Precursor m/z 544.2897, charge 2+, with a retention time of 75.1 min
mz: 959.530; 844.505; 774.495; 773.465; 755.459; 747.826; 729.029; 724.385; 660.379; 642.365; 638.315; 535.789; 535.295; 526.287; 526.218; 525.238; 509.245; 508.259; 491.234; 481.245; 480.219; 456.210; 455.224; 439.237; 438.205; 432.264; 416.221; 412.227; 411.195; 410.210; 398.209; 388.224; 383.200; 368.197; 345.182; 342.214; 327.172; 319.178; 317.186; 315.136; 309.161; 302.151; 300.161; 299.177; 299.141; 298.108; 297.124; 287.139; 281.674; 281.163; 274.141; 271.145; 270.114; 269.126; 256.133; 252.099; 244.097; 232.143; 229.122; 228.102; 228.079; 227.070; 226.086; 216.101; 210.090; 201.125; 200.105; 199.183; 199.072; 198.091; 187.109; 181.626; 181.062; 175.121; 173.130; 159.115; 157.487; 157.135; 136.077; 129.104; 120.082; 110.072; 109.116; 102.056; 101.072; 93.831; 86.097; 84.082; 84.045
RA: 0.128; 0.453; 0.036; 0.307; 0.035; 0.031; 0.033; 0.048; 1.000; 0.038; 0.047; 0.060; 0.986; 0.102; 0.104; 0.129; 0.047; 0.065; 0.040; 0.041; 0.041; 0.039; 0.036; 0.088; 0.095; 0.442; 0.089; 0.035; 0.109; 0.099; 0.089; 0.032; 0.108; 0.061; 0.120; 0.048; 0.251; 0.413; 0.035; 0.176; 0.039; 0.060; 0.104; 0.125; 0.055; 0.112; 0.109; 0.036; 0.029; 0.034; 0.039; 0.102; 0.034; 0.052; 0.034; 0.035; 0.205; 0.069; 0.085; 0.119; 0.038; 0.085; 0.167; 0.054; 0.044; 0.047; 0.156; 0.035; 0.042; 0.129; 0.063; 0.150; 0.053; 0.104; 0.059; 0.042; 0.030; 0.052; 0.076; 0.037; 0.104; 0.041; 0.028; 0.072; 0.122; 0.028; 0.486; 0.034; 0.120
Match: QDALDLISGR
Confidence: 99%
Close rivals: -
Modified residues: none
Theoretical neutral mass: 1086.5669 Da
Precursor mass error: -1.9 ppm
Cleavages seen: 8 of 9
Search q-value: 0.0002
Residues the ladder does not order: D5-L6
Fragment matches: 660.379 (y6); 535.295 (parent-H2O(2+)); 86.097 (Imm-L/I); 844.505 (y8); 432.264 (y4); 319.178 (y3); 773.465 (y7); 244.097 (b2); 315.136 (b3); 226.086 (b2-H2O); 525.238 (b5-H2O); 959.530 (y9); 101.072 (a1); 84.045 (Imm-Q-NH3); 298.108 (b3-NH3); 297.124 (b3-H2O); 411.195 (b4-NH3); 175.121 (y1); 526.218 (b5-NH3); 300.161 (internal-DAL); 410.210 (b4-H2O); 227.070 (b2-NH3); 229.122 (internal-LD); 232.143 (y2); 302.151 (y3-NH3); 535.789 (parent-NH3(2+)); 173.130 (internal-IS-CO); 216.101 (a2); 201.125 (internal-IS); 642.365 (y6-H2O); 287.139 (a3); 755.459 (y7-H2O)

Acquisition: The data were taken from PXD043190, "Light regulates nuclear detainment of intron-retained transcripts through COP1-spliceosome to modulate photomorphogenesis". organism=Arabidopsis thaliana. Conditions of this sample: genotype: DCS3 overexpression (HA tag); treatment: immunoprecipitation bait DCS3 (HA tag). The proteins had been digested by trypsin. Which instrument and fragmentation? Orbitrap Fusion and HCD.